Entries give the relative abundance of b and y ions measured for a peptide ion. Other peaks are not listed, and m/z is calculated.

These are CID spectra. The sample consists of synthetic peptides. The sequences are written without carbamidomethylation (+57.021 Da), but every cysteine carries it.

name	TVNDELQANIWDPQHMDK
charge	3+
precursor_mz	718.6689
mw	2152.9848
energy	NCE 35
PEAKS
201.123 [0.1] = b2
262.140 [0.2] = y2
315.166 [0.4] = b3
378.179 [2.0] = y6++
393.180 [0.3] = y3
430.193 [0.7] = b4
528.732 [1.0] = y8++
530.239 [0.5] = y4
559.236 [1.0] = b5
585.274 [0.8] = y9++
642.296 [3.5] = y10++
658.298 [0.5] = y5
672.320 [3.5] = b6
677.814 [2.8] = y11++
741.843 [3.9] = y12++
755.350 [1.8] = y6
798.385 [8.7] = y13++
800.378 [1.5] = b7
862.907 [2.5] = y14++
870.377 [2.2] = y7
871.416 [1.1] = b8
881.413 [0.6] = b15++
920.420 [7.8] = y15++
977.442 [100.0] = y16++
985.458 [0.4] = b9
1004.447 [0.8] = b17++
1026.976 [0.7] = y17++
1056.457 [1.1] = y8
1098.543 [0.5] = b10
1169.541 [0.2] = y9
1283.584 [0.1] = y10
1284.622 [0.2] = b11
1354.621 [0.1] = y11
1399.649 [0.3] = b12
1482.679 [0.1] = y12
$$$$

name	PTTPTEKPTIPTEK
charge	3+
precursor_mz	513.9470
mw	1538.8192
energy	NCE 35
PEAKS
147.113 [0.6] = y1
189.105 [0.4] = y3++
199.108 [10.4] = b2
237.632 [1.9] = y4++
276.155 [1.0] = y2
294.174 [1.6] = y5++
300.155 [5.8] = b3
377.203 [0.8] = y3
378.200 [0.8] = b7++
393.224 [34.1] = y7++
397.208 [0.5] = b4
426.727 [2.3] = b8++
457.271 [10.0] = y8++
474.256 [19.9] = y4
498.256 [2.9] = b5
521.793 [0.5] = y9++
533.793 [1.2] = b10++
572.316 [6.0] = y10++
582.319 [0.4] = b11++
587.340 [4.5] = y5
620.843 [50.0] = y11++
627.298 [14.2] = b6
632.843 [1.0] = b12++
671.367 [100.0] = y12++
688.388 [7.8] = y6
697.364 [2.8] = b13++
721.891 [49.7] = y13++
755.393 [9.7] = b7
785.440 [44.2] = y7
852.446 [0.4] = b8
913.535 [1.9] = y8
953.494 [0.3] = b9
1042.578 [0.7] = y9
1066.578 [1.6] = b10
1143.626 [0.2] = y10
1240.678 [0.3] = y11
1264.678 [0.1] = b12
$$$$

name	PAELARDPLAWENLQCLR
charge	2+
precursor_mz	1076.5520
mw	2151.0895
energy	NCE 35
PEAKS
411.224 [2.3] = b4
448.234 [1.9] = y3
482.261 [1.8] = b5
482.267 [1.8] = b9++
576.292 [1.5] = y4
595.293 [1.9] = y9++
638.362 [7.6] = b6
651.835 [0.2] = y10++
675.346 [0.8] = b12++
689.376 [1.8] = y5
700.361 [1.3] = y11++
732.367 [9.7] = b13++
753.389 [71.8] = b7
757.875 [0.3] = y12++
788.910 [0.9] = b14++
803.419 [15.5] = y6
835.925 [1.6] = y13++
850.442 [1.5] = b8
852.939 [0.8] = b15++
871.444 [0.9] = y14++
927.986 [22.9] = y15++
932.462 [5.4] = y7
932.954 [5.4] = b16++
963.526 [5.1] = b9
989.496 [0.5] = b17++
992.507 [1.6] = y16++
1028.026 [3.1] = y17++
1034.563 [6.6] = b10
1118.541 [7.4] = y8
1189.578 [7.1] = y9
1220.642 [4.4] = b11
1302.662 [1.2] = y10
1349.685 [11.7] = b12
1399.715 [100.0] = y11
1463.728 [2.3] = b13
1514.742 [6.4] = y12
1576.812 [1.9] = b14
1670.843 [0.2] = y13
1704.870 [2.7] = b15
1864.901 [0.4] = b16
1977.985 [2.4] = b17
$$$$

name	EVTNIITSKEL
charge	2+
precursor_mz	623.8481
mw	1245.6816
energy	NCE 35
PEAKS
229.118 [2.4] = b2
261.145 [8.5] = y2
289.163 [0.3] = y5++
330.166 [1.6] = b3
389.239 [5.3] = y3
402.247 [0.5] = y7++
444.209 [2.9] = b4
459.269 [1.6] = y8++
476.271 [11.9] = y4
509.793 [5.7] = y9++
557.293 [31.3] = b5
558.301 [100.0] = b10++
559.327 [8.7] = y10++
577.319 [28.0] = y5
670.377 [10.6] = b6
690.403 [23.5] = y6
771.425 [6.1] = b7
803.487 [3.1] = y7
858.457 [5.9] = b8
917.530 [3.2] = y8
986.552 [26.5] = b9
1018.578 [8.2] = y9
1115.594 [13.9] = b10
1117.646 [0.3] = y10
$$$$

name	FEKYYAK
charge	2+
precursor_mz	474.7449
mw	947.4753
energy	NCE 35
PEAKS
147.113 [5.7] = y1
218.150 [5.8] = y2
277.118 [28.2] = b2
284.642 [0.1] = b4++
336.689 [7.7] = y5++
381.213 [9.2] = y3
401.211 [4.5] = y6++
401.692 [4.5] = b6++
405.213 [2.5] = b3
544.277 [38.1] = y4
568.277 [7.3] = b4
672.372 [100.0] = y5
731.340 [7.8] = b5
801.414 [16.1] = y6
802.377 [34.6] = b6
$$$$

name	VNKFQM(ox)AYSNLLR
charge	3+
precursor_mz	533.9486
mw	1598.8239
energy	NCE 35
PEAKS
175.119 [7.9] = y1
201.147 [5.1] = y3++
214.119 [7.6] = b2
245.145 [1.4] = b4++
258.169 [3.3] = y4++
288.203 [8.4] = y2
301.685 [3.3] = y5++
309.174 [1.4] = b5++
342.214 [9.0] = b3
382.692 [7.2] = b6++
383.216 [11.8] = y6++
401.287 [13.2] = y3
418.210 [20.6] = b7++
418.735 [20.6] = y7++
489.282 [15.0] = b4
492.253 [28.1] = y8++
499.742 [23.1] = b8++
515.330 [46.8] = y4
543.258 [3.8] = b9++
556.282 [4.8] = y9++
600.279 [6.9] = b10++
602.362 [78.9] = y5
617.341 [8.3] = b5
629.816 [9.2] = y10++
656.821 [5.7] = b11++
693.864 [94.7] = y11++
713.363 [6.1] = b12++
750.885 [100.0] = y12++
764.376 [4.7] = b6
765.425 [30.8] = y6
835.413 [8.9] = b7
836.462 [17.0] = y7
983.498 [1.9] = y8
998.476 [2.3] = b8
1085.508 [0.5] = b9
1111.556 [0.3] = y9
1258.625 [0.3] = y10
$$$$

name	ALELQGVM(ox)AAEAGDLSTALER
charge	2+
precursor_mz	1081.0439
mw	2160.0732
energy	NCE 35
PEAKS
304.162 [1.8] = y2
314.171 [2.3] = b3
417.246 [11.5] = y3
427.255 [4.4] = b4
488.283 [10.7] = y4
516.770 [0.3] = y10++
555.314 [7.3] = b5
581.291 [3.7] = y11++
589.330 [16.9] = y5
612.335 [3.6] = b6
652.328 [1.0] = y13++
676.362 [43.8] = y6
711.404 [14.9] = b7
775.380 [2.0] = y15++
789.446 [28.4] = y7
803.891 [1.6] = y16++
858.439 [14.4] = b8
867.920 [17.2] = y17++
904.473 [20.5] = y8
924.462 [34.0] = y18++
929.476 [19.5] = b9
961.495 [100.0] = y9
988.983 [4.8] = y19++
1000.513 [28.8] = b10
1032.532 [84.5] = y10
1045.525 [5.5] = y20++
1129.556 [28.2] = b11
1161.575 [67.2] = y11
1200.593 [32.1] = b12
1232.612 [49.4] = y12
1257.614 [8.0] = b13
1303.649 [39.8] = y13
1372.641 [12.3] = b14
1450.684 [65.5] = y14
1485.725 [20.7] = b15
1549.753 [8.6] = y15
1572.757 [7.0] = b16
1606.774 [44.0] = y16
1673.805 [3.8] = b17
1734.833 [5.4] = y17
1744.842 [7.0] = b18
1847.917 [0.4] = y18
1857.926 [6.0] = b19
1986.969 [4.7] = b20
$$$$

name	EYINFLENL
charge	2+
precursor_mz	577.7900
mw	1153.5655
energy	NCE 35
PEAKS
246.145 [24.5] = y2
293.113 [7.9] = b2
375.187 [40.4] = y3
406.197 [12.0] = b3
488.271 [100.0] = y4
520.240 [36.4] = b4
635.340 [22.1] = y5
667.309 [89.2] = b5
749.383 [25.4] = y6
780.393 [36.0] = b6
862.467 [4.2] = y7
909.435 [33.1] = b7
1023.478 [29.9] = b8
1025.530 [11.5] = y8
$$$$

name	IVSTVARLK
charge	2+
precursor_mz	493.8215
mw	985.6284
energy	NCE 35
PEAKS
147.113 [1.2] = y1
213.160 [22.5] = b2
244.171 [0.4] = y4++
260.197 [2.0] = y2
293.705 [1.2] = y5++
300.192 [4.4] = b3
344.229 [1.5] = y6++
364.227 [2.1] = b7++
387.745 [57.2] = y7++
401.239 [2.9] = b4
416.298 [5.9] = y3
420.769 [0.9] = b8++
437.279 [25.3] = y8++
487.335 [24.9] = y4
500.308 [0.3] = b5
571.345 [0.4] = b6
586.404 [16.5] = y5
687.451 [15.9] = y6
727.446 [5.2] = b7
774.483 [100.0] = y7
840.530 [9.2] = b8
873.552 [3.1] = y8
$$$$

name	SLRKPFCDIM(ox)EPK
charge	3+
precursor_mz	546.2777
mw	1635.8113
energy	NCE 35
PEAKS
179.116 [0.4] = b3++
187.108 [0.8] = y3++
201.123 [3.7] = b2
243.163 [3.3] = b4++
244.166 [49.1] = y2
317.167 [1.6] = y5++
357.224 [8.8] = b3
365.224 [14.2] = b6++
373.208 [10.4] = y3
445.239 [11.1] = b7++
454.696 [10.7] = y7++
485.319 [12.6] = b4
502.753 [31.4] = b8++
520.244 [16.4] = y4
528.230 [35.4] = y8++
559.295 [9.1] = b9++
576.757 [5.8] = y9++
582.372 [1.9] = b5
632.812 [10.7] = b10++
633.328 [21.4] = y5
640.804 [7.3] = y10++
697.334 [100.0] = b11++
718.855 [6.0] = y11++
729.441 [5.8] = b6
748.355 [20.2] = y6
775.397 [1.5] = y12++
889.471 [1.8] = b7
908.385 [10.4] = y7
1004.498 [3.1] = b8
1055.454 [0.8] = y8
1117.582 [1.7] = b9
1152.506 [0.4] = y9
1264.618 [0.1] = b10
1280.601 [0.2] = y10
$$$$